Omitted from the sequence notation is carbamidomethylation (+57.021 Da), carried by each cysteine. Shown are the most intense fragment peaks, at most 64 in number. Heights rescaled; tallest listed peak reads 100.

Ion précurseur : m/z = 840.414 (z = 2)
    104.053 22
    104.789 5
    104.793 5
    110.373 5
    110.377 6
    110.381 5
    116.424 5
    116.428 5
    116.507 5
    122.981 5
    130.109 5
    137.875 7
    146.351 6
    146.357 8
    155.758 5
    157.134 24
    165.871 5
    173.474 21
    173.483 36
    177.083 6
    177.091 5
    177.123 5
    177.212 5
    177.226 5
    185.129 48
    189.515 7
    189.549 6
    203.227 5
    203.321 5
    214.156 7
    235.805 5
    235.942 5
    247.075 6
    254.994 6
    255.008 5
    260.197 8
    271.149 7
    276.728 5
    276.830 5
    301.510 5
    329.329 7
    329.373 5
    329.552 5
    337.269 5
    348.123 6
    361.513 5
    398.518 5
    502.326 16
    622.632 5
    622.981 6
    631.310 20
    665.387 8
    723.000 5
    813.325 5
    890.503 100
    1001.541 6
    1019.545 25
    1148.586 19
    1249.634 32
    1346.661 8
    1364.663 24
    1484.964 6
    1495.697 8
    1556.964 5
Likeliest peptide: LAMDTEEPQYLELK (prob. 0.99)
PTMs: none | Organism: Nitratidesulfovibrio vulgaris | Observed mass: 1678.813 Da | Order not fixed by the main ion series: L1-A2, P8-Q9, L11-E12, L13-K14
Matched peaks:
    104.053 22 <imm. M>
    104.789 5 <?>
    104.793 5 <?>
    110.373 5 <?>
    110.377 6 <?>
    110.381 5 <?>
    116.424 5 <?>
    116.428 5 <?>
    116.507 5 <?>
    122.981 5 <?>
    130.109 5 <?>
    137.875 7 <?>
    146.351 6 <?>
    146.357 8 <?>
    155.758 5 <?>
    157.134 24 <a2>
    165.871 5 <?>
    173.474 21 <?>
    173.483 36 <?>
    177.083 6 <?>
    177.091 5 <?>
    177.123 5 <?>
    177.212 5 <?>
    177.226 5 <?>
    185.129 48 <b2>
    189.515 7 <?>
    189.549 6 <?>
    203.227 5 <?>
    203.321 5 <?>
    214.156 7 <?>
    235.805 5 <?>
    235.942 5 <?>
    247.075 6 <int MD>
    254.994 6 <?>
    255.008 5 <?>
    260.197 8 <y2>
    271.149 7 <?>
    276.728 5 <?>
    276.830 5 <?>
    301.510 5 <?>
    329.329 7 <?>
    329.373 5 <?>
    329.552 5 <?>
    337.269 5 <?>
    348.123 6 <int MDT>
    361.513 5 <?>
    398.518 5 <?>
    502.326 16 <y4>
    622.632 5 <?>
    622.981 6 <?>
    631.310 20 <int PQYLE>
    665.387 8 <y5>
    723.000 5 <?>
    813.325 5 <?>
    890.503 100 <y7>
    1001.541 6 <y8-H2O>
    1019.545 25 <y8>
    1148.586 19 <y9>
    1249.634 32 <y10>
    1346.661 8 <y11-H2O>
    1364.663 24 <y11>
    1484.964 6 <?>
    1495.697 8 <y12>
    1556.964 5 <?>

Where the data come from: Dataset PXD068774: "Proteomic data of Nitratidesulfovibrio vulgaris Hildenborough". Material from Nitratidesulfovibrio vulgaris str. Hildenborough was analysed. Digestion protease: trypsin. The peptide ions were fragmented by HCD; the mass spectrometer was Orbitrap Fusion.